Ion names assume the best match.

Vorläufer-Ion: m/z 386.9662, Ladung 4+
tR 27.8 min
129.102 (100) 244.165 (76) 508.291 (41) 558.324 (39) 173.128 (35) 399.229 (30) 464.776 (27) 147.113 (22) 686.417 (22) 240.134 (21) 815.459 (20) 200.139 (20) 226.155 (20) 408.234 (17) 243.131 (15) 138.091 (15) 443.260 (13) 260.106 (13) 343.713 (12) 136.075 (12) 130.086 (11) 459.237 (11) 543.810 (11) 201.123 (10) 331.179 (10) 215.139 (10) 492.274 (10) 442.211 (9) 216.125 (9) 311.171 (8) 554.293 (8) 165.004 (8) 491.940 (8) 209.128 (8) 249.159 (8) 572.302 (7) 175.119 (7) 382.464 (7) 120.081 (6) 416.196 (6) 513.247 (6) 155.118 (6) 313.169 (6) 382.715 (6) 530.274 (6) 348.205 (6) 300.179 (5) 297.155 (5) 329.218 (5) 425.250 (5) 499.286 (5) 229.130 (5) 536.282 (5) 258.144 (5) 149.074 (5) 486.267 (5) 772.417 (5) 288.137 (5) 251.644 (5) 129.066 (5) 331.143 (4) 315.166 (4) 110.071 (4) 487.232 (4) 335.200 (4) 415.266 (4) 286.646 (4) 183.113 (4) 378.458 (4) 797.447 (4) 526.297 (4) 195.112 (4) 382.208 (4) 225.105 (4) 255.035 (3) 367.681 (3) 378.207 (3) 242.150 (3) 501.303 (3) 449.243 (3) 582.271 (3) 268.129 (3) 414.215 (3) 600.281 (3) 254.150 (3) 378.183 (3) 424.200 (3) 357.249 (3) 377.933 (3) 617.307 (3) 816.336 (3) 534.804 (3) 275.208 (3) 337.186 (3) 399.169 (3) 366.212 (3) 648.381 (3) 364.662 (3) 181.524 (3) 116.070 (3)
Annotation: 147.113 y1, 244.165 y2, 357.249 y3, 501.303 y5, 558.324 y6, 686.417 y7, 343.713 y7^2+, 815.459 y8, 408.234 y8^2+, 464.776 y9^2+, 508.291 y10^2+, 543.810 y11^2+, 449.243 y13^3+, 337.186 y13^4+, 491.940 y14^3+, 200.139 b2, 331.179 b3, 459.237 b4, 530.274 b5, 617.307 b6, 129.102 y1-18, 130.086 y1-17, 226.155 y2-18, 242.150 y5-18^2+, 335.200 y7-17^2+, 797.447 y8-18, 399.229 y8-18^2+, 499.286 y10-18^2+, 534.804 y11-18^2+, 183.113 b2-17, 313.169 b3-18, 442.211 b4-17, 513.247 b5-17, 600.281 b6-17, 382.464 p-18^4+, 173.128 int(SI-28), 201.123 int(SI), 215.139 int(IE-28), 240.134 int(EK-18), 243.131 int(IE), 258.144 int(EK), 260.106 int(MQ), 297.155 int(EKG-18), 315.166 int(EKG), 331.143 int(MQA), 382.715 p-18^4+ M+1, 492.274 y14^3+ M+1
Candidate sequences:
1. AKMQASIEKGGSLPK (almost certain, 99%)
Modified residues: none | Error: -2.3 ppm | Share of listed intensity explained: 72% | Bonds covered: 13 of 14 | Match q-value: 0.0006 | Protein match: Nucleophosmin (NPM1, P06748) | Order not fixed by the main ion series: G11-S12

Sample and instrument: The sample is from Homo sapiens. K562 cells crosslinked with 2 mM DSBSO, FASP LysC/trypsin digestion, DBCO magnetic bead affinity enrichment, SEC fractionation; Aurora 25 cm C18 nanoLC, Orbitrap Eclipse with FAIMS, positive-mode DDA Top10 with stepped HCD. Sample details: strain: K562; material: whole cells; treatment: in vivo crosslinking with DSBSO; dose: 2 mM DSBSO; extract: DBCO bead affinity enrichment of crosslinked peptides, size exclusion fractionation; fraction: SEC fraction 10. The proteins were cleaved with trypsin. Spectra were recorded on Orbitrap Eclipse using HCD fragmentation.